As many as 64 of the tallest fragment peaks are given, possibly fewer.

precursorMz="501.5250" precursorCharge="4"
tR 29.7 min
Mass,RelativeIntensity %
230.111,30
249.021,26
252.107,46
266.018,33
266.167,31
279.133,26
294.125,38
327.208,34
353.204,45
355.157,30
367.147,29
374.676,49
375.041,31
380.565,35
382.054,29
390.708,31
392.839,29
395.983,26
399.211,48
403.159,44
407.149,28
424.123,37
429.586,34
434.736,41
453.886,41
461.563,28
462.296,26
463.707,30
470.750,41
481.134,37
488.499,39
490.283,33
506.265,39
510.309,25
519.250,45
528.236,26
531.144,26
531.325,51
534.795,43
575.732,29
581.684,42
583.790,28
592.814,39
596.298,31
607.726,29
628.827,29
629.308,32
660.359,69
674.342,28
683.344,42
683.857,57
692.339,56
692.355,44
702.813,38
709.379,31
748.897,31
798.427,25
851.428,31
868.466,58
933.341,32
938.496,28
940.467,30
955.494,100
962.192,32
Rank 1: KHQLLEADISAHEDRLK
Estimated probability: 0.99
Chemical formula: C86H143N27O28
Precursor error: +5.6 ppm
Cleavages seen: 8 of 16
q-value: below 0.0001
Taxon: Homo sapiens
Ions assigned:
266.167  y4 2+
390.708  y6-NH3 2+
399.211  y6 2+
434.736  y7 2+
490.283  b4-NH3
531.325  y4
534.795  y9 2+
583.790  y10-NH3 2+
660.359  y5
683.344  y12-H2O 2+
692.339  y12 2+
748.897  y13 2+
851.428  y7-NH3
868.466  y7
955.494  y8

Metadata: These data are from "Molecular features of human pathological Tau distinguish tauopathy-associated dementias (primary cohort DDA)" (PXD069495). Sample species: Homo sapiens. Sample conditions: material: cerebral cortex; clinical group: chronic traumatic encephalopathy; extract: sarkosyl-insoluble fraction. Peptides were generated by digestion with trypsin. Recorded on timsTOF Pro.